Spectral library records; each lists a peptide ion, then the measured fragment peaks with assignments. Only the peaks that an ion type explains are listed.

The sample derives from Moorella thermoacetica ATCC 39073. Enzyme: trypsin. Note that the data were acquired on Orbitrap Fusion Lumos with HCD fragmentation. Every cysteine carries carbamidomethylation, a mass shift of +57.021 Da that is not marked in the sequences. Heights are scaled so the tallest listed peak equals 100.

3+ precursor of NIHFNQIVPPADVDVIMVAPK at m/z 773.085
120.081 12 imm. F
129.103 13 y1-H2O
147.113 11 y1
169.135 9 internal-VP-CO
197.128 12 internal-VP
244.166 47 y2
315.204 18 y3
365.192 20 b3
377.685 11 b6++
381.176 18 internal-PPAD
480.248 12 internal-PPADV
512.264 11 b4
595.274 19 internal-PPADVD
626.304 16 b5
627.846 19 y12++
676.369 100 y13++
754.363 76 b6
867.447 54 b7
872.488 10 y8
949.494 10 b8-NH3
966.520 34 b8
1037.536 18 b19++
1254.688 19 y12
1351.726 35 y13
How sure: very high, 99%